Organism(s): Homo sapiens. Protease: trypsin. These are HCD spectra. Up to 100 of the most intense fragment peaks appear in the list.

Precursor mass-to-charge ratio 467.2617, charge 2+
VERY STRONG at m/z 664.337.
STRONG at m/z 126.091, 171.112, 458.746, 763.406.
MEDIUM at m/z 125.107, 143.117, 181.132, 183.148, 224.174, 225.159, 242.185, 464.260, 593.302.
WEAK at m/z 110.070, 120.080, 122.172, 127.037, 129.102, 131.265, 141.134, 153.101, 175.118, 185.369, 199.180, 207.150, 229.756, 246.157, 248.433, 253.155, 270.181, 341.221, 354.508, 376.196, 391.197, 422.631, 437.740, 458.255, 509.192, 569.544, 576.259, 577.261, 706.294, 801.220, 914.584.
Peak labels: y1 +R = 175.118; y2 +A = 246.157; y4 +AF = 464.260; y5 +E = 593.302; y6 +A = 664.337; y7 +V = 763.406; b1 +(+42.01)-K = 171.112; b2 +V = 270.181; b3 +A = 341.221; y3-NH3 = 376.196; b2-NH3 = 253.155; a1 = 143.117; a2 = 242.185; p-H2O++ = 458.255; p-NH3++ = 458.746; imm F = 120.080
Matches:
1. (+42.01)-KVAEAFAR | 99%
Modifications: acetylation on the N-terminus
Calculated monoisotopic mass: 932.5080 Da
Precursor mass error: +0.9 ppm
Matched intensity: 70%
Precursor neutral mass: 932.509 Da
Residues whose order the peaks leave open: A5-F6